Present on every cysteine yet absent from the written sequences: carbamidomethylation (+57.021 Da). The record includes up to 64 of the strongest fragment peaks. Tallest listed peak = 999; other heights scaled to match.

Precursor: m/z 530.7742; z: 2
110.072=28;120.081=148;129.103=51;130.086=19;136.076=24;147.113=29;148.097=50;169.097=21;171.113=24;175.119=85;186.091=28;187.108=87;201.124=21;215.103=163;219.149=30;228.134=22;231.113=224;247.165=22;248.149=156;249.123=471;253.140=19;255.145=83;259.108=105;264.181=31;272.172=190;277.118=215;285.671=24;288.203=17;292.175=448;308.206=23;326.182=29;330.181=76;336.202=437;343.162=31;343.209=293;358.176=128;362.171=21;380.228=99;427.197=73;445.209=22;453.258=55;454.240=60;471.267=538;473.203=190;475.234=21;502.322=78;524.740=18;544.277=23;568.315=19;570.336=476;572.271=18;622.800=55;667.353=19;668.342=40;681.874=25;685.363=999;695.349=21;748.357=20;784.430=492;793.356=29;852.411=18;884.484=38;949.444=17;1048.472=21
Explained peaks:
175.119	y_1
272.172	y_2
343.209	y_3
471.267	y_4
570.336	y_5
285.671	y_5^2+
685.363	y_6
784.430	y_7
277.118	b_2
255.145	y_2-NH3
326.182	y_3-NH3
453.258	y_4-H2O
454.240	y_4-NH3
667.353	y_6-H2O
668.342	y_6-NH3
259.108	b_2-H2O
358.176	b_3-H2O
473.203	b_4-H2O
572.271	b_5-H2O
249.123	a_2
169.097	int. AP
187.108	int. VD-CO
215.103	int. VD
228.134	int. VQ
343.162	int. DVQ
362.171	int. FVD
120.081	imm. F
Matches:
* EFVDVQAPR [0.99]
PTMs: none; Elemental formula: C47H73N13O15; Theoretical neutral mass: 1059.5349 Da; Share of listed intensity explained: 68%; Cleavages seen: 7 of 8; Protein: Regulator of G-protein signaling 8 (RGS8, P57771); Residues: 111-119

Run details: The sample under study is from Homo sapiens. Fragmentation | HCD.